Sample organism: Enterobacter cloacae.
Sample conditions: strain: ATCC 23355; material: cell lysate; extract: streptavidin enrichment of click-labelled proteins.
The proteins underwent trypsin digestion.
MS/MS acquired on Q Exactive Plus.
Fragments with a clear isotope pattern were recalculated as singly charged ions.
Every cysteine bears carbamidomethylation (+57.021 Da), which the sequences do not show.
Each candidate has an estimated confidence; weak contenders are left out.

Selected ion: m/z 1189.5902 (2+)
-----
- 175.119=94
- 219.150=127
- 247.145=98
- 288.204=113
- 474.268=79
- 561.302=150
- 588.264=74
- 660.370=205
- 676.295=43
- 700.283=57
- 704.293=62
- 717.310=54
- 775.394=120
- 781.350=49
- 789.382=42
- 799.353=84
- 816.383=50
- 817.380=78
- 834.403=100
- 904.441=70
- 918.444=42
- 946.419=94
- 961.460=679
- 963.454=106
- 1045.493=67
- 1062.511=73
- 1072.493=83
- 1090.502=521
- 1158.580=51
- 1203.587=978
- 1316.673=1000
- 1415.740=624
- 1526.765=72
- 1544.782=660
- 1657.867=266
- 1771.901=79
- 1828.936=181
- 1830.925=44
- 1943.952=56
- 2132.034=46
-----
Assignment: FVSTDGNLEVILEGEDVSGEIR
ID confidence: almost certain, 99%
Not ruled out: none close
PTMs: none
Formula: C102H164N26O39
Precursor error: +0.4 ppm
Matched intensity: 92%
Cleavages seen: 18 of 21
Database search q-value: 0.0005
From protein: Cytidylate kinase (cmk, A0A6S5K7Y7)
Position in protein: 71-92
Protein's organism: Enterobacter cloacae
Precursor neutral mass: 2377.166 Da
Residues the ladder does not order: F1-V2, S3-T4, G19-E20
Fragment annotation:
- y(1), 175.12
- a(2), 219.15
- b(2), 247.15
- y(2), 288.20
- y(4), 474.27
- y(5), 561.30
- y(6), 660.37
- b(7)-NH3, 704.29
- y(7), 775.39
- b(8)-H2O, 816.38
- b(8)-NH3, 817.38
- b(8), 834.40
- y(8), 904.44
- b(9)-NH3, 946.42
- y(9), 961.46
- b(10)-NH3, 1045.49
- b(10), 1062.51
- y(10)-H2O, 1072.49
- y(10), 1090.50
- b(11)-NH3, 1158.58
- y(11), 1203.59
- y(12), 1316.67
- y(13), 1415.74
- y(14)-H2O, 1526.77
- y(14), 1544.78
- y(15), 1657.87
- y(16), 1771.90
- y(17), 1828.94
- y(18), 1943.95
- y(20), 2132.03